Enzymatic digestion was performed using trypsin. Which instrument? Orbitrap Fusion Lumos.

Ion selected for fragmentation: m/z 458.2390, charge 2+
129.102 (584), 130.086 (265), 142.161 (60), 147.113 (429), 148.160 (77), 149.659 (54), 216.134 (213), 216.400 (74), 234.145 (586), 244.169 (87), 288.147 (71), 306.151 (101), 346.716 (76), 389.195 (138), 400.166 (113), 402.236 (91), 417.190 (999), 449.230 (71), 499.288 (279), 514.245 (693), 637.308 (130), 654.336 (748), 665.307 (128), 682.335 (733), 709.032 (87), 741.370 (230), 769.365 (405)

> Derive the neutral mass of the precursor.
By the relation M = (m/z − 1.00728) × 2, M is 914.463 Da.

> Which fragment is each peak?
y1 at 147.113, y2 at 234.145, y4 at 402.236, y5 at 499.288, b2 at 288.147, b3 at 417.190, b4 at 514.245, b5(2+) at 306.151, b6 at 682.335, b7 at 769.365, y1-H2O at 129.102, y1-NH3 at 130.086, y2-H2O at 216.134, y7-H2O at 741.370, b3-NH3 at 400.166, b6-NH3 at 665.307, a3 at 389.195, a6 at 654.336, p-H2O(2+) at 449.230

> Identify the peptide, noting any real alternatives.
RMEPPASK, probability 99%

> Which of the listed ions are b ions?
b2, b3, b4, b5, b6 and b7.

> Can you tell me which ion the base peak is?
At m/z 417.190: b3, corresponding to the first 3 residues (RME), charge 1+.

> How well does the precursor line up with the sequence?
The expected m/z is 458.2395, making the error -1.0 ppm.